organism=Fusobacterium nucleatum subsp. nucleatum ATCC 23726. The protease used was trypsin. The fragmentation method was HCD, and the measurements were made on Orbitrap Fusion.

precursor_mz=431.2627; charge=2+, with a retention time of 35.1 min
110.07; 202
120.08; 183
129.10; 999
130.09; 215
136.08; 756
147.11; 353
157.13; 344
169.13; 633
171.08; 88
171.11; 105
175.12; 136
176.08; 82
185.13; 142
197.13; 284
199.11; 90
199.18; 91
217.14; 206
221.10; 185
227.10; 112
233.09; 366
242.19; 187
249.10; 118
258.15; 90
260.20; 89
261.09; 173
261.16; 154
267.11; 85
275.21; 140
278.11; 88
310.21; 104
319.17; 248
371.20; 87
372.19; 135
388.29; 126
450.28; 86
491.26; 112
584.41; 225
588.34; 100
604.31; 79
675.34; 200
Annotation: 147.11 = y1 +K | 275.21 = y2 +K | 388.29 = y3 +L | 584.41 = y5 +PV | 278.11 = b2 +YN | 129.10 = y1-H2O | 130.09 = y1-NH3 | 261.09 = b2-NH3 | 310.21 = int. PVL | 136.08 = immonium Y
Proposed sequence: YNPVLKK
Match probability: 0.98
Modifications: none
Monoisotopic mass: 860.5120 Da
Matched intensity: 39%
Bond coverage: 4 of 6
Protein match: Large ribosomal subunit protein bL33 (rpmG, Q8RHH9)
Organism: Fusobacterium nucleatum